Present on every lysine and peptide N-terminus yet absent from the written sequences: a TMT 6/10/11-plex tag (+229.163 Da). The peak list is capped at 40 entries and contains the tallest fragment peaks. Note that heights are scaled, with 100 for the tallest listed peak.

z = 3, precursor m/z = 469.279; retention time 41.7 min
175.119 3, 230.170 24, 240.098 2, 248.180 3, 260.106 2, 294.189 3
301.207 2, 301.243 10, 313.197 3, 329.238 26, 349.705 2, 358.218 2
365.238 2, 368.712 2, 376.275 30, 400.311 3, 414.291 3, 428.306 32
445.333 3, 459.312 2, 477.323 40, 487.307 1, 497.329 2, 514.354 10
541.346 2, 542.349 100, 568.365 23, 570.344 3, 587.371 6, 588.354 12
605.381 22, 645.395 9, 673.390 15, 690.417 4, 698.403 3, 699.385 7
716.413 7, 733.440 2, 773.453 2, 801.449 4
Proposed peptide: VVNMQQTK (99%)
Elemental formula: C55[13C]8H110N14[15N]2O17S
Share of listed intensity explained: 84%
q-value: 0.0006
Stretches of unproven order: none
Ions assigned: 542.349 (b3); 477.323 (y2); 428.306 (b2); 376.275 (y1); 329.238 (b1); 230.170 (tag ion); 605.381 (y3); 673.390 (b4); 588.354 (y3-NH3); 301.243 (a1); 514.354 (a3); 645.395 (a4); 716.413 (y4-NH3); 587.371 (y3-H2O); 801.449 (b5); 400.311 (a2); 294.189 (y3-H2O 2+); 459.312 (y2-H2O); 733.440 (y4); 358.218 (y4-H2O 2+); 773.453 (a5); 260.106 (internal MQ)

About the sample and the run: The sample is from Drosophila melanogaster. The sample: run type: fraction series; strain: w1118; material: thorax (skeletal muscle), male; mixed conditions: age 1 week and 8 weeks; fraction: 1. Protease: trypsin. The fragmentation method was HCD, and the measurements were made on Orbitrap Fusion.